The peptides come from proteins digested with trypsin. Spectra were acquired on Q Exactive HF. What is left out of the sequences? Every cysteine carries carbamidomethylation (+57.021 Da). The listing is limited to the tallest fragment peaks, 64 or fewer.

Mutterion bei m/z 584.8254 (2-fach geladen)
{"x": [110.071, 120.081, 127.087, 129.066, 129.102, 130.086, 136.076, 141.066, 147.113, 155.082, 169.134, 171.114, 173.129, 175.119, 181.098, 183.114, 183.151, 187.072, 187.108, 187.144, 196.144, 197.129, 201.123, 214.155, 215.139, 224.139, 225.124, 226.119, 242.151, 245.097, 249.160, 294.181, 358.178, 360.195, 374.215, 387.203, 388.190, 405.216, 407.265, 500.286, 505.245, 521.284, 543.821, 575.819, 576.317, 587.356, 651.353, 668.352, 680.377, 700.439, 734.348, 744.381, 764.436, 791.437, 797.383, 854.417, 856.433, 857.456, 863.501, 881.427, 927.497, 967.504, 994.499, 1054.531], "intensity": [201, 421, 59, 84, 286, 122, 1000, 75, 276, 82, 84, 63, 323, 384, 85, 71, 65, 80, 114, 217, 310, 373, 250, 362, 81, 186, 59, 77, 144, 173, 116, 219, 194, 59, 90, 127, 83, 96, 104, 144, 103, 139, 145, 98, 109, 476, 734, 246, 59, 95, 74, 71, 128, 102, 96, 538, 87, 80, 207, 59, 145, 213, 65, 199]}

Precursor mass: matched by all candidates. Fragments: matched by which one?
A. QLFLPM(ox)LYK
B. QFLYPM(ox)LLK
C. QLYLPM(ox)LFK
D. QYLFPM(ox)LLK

The answer is C, QLYLPM(ox)LFK.

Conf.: almost certain, 99%
Annotation:
147.113	y1+
294.181	y2+
407.265	y3+
651.353	y5+
764.436	y6+
927.497	y7+
242.151	b2+
405.216	b3+
129.102	y1-H2O+
130.086	y1-NH3+
587.356	y5-CH4SO+
700.439	y6-CH4SO+
863.501	y7-CH4SO+
224.139	b2-H2O+
225.124	b2-NH3+
387.203	b3-H2O+
388.190	b3-NH3+
500.286	b4-H2O+
744.381	b6-H2O+
857.456	b7-H2O+
214.155	a2+
575.819	precursor-H2O++
576.317	precursor-NH3++
245.097	int PM(ox)
358.178	int LPM(ox)
505.245	int PM(ox)LF
120.081	F immonium
136.076	Y immonium